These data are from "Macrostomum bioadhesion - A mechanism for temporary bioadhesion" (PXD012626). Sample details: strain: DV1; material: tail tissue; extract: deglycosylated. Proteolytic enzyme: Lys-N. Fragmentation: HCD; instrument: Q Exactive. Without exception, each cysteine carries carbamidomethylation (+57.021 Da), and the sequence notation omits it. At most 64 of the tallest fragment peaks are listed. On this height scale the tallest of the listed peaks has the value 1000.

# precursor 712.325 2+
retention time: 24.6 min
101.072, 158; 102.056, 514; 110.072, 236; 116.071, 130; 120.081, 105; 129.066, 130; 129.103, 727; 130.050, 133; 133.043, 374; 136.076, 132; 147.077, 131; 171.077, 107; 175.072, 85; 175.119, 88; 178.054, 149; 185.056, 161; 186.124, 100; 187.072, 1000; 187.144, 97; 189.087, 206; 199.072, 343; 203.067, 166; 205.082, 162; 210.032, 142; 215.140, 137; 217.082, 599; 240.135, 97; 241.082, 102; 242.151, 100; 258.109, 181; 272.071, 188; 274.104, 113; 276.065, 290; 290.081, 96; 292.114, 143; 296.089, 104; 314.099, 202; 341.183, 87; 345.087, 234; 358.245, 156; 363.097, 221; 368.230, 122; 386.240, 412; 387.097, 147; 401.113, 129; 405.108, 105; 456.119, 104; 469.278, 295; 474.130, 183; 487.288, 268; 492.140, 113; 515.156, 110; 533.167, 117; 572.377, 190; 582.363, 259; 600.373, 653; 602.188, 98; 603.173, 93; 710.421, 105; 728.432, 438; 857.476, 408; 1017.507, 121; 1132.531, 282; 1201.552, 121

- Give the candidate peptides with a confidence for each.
  1) KGSITIQECDSEG (confidence 0.99)

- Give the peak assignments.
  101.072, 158 [immonium Q]; 102.056, 514 [immonium E]; 110.072, 236 [?]; 116.071, 130 [?]; 120.081, 105 [?]; 129.066, 130 [?]; 129.103, 727 [?]; 130.050, 133 [?]; 133.043, 374 [immonium C(cam)]; 136.076, 132 [?]; 147.077, 131 [?]; 171.077, 107 [?]; 175.072, 85 [?]; 175.119, 88 [?]; 178.054, 149 [?]; 185.056, 161 [?]; 186.124, 100 [b2]; 187.072, 1000 [y2-H2O]; 187.144, 97 [?]; 189.087, 206 [?]; 199.072, 343 [?]; 203.067, 166 [?]; 205.082, 162 [y2]; 210.032, 142 [?]; 215.140, 137 [?]; 217.082, 599 [?]; 240.135, 97 [?]; 241.082, 102 [?]; 242.151, 100 [?]; 258.109, 181 [?]; 272.071, 188 [?]; 274.104, 113 [y3-H2O]; 276.065, 290 [?]; 290.081, 96 [?]; 292.114, 143 [y3]; 296.089, 104 [?]; 314.099, 202 [?]; 341.183, 87 [?]; 345.087, 234 [int. CDS-H2O]; 358.245, 156 [a4]; 363.097, 221 [int. CDS]; 368.230, 122 [b4-H2O]; 386.240, 412 [b4]; 387.097, 147 [int. ECD-H2O]; 401.113, 129 [?]; 405.108, 105 [int. ECD]; 456.119, 104 [?]; 469.278, 295 [b5-H2O]; 474.130, 183 [?]; 487.288, 268 [b5]; 492.140, 113 [int. ECDS]; 515.156, 110 [?]; 533.167, 117 [int. QECD]; 572.377, 190 [a6]; 582.363, 259 [b6-H2O]; 600.373, 653 [b6]; 602.188, 98 [?]; 603.173, 93 [?]; 710.421, 105 [b7-H2O]; 728.432, 438 [b7]; 857.476, 408 [b8]; 1017.507, 121 [b9]; 1132.531, 282 [b10]; 1201.552, 121 [b11-H2O]

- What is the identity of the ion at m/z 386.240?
  The ion b4 gives the peak at m/z 386.240; it corresponds to the first 4 residues (KGSI), charge 1+.

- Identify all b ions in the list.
  b2, b4, b5, b6, b7, b8, b9 and b10.

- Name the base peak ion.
  The m/z 187.072 peak is y2-H2O, meaning the last 2 residues (EG), charge 1+ after loss of water.

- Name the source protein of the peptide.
  IF rod domain-containing protein (BOX15_Mlig002432g2, A0A267DRI3), residues 529 to 541; the same sequence is also encoded elsewhere (other genes: 4).